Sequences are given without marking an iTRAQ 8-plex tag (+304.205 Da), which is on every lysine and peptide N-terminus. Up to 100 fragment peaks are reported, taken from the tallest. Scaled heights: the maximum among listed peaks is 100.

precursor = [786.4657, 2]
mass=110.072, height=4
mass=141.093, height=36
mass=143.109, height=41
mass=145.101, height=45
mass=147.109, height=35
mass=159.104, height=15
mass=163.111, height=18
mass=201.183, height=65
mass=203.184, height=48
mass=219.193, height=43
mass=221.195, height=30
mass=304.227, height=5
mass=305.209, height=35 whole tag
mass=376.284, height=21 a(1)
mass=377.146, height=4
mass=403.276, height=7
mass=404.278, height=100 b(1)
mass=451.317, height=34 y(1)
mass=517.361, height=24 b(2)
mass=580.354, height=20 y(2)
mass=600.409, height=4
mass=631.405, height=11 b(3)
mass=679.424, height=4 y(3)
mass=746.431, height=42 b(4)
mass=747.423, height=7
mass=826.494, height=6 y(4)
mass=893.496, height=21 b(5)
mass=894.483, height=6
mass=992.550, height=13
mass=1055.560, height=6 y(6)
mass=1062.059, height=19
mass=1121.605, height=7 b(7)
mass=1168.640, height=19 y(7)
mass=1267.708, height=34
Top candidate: VINDFVEK
Assignment confidence: 99%
Other contenders: n/a
Modifications: only the fixed ones; Matched intensity: 42%; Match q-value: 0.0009; Observed mass: 1570.917 Da

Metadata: Conditions of this sample: organism: Mus musculus; strain: C57BL/6; material: circulating small extracellular vesicles from blood; extract: ultracentrifugation-purified small extracellular vesicles, tryptic peptides; diet: control diet and high fat diet samples mixed (iTRAQ). Enzymatic digestion was performed using trypsin. Spectrometer: Q Exactive.